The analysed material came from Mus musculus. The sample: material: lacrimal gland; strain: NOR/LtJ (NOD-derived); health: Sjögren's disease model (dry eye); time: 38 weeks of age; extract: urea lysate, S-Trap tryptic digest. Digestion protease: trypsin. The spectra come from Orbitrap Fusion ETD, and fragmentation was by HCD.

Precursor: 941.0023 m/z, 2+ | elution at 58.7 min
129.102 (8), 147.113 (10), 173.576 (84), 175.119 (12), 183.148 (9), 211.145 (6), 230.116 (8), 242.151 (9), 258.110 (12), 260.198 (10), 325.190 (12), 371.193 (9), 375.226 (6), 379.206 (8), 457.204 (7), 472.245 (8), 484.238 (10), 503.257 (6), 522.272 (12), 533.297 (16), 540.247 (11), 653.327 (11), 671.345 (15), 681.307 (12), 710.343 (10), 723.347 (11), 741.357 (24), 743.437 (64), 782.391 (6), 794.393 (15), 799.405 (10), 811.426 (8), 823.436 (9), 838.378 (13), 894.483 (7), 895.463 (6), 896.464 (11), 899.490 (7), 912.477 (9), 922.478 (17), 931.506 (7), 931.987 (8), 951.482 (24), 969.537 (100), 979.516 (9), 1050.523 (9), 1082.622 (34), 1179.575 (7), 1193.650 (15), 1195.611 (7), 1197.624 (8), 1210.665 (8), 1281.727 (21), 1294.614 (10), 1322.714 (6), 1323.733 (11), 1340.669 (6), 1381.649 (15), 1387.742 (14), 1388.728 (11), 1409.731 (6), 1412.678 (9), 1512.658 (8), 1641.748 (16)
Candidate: LTQEQAQLPEPLGTDIK, confident
Calculated mass: 1879.9891 Da | Precursor error: +0.5 ppm | Bond coverage: 10 of 16 | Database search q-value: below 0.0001 | Protein: Myeloid cell nuclear differentiation antigen-like protein (Mndal, D0QMC3) | Residues whose order the peaks leave open: L1-E4, P9-E10, P11-L12, G13-T14
Annotation:
969.537: y9
743.437: y7
1082.622: y10
1281.727: y12
533.297: y5
1193.650: y11-NH3
671.345: b6
1387.742: b13-H2O
325.190: b3-H2O
258.110: internal QE
653.327: b6-H2O
1388.728: b13-NH3
799.405: b7
260.198: y2
147.113: y1
912.477: b8
129.102: y1-H2O
931.987: prec-H2O 2+
1210.665: y11
472.245: b4
230.116: internal TQ
894.483: b8-H2O
211.145: internal LP
375.226: y3
895.463: b8-NH3
782.391: b7-NH3
Probable co-eluting peptide: IQEMSDEVLDSNPYSR (2+, m/z 941.93): y1 175.119, b2 242.151, y4 522.272, y6 723.347, y7 838.378, y10 1179.575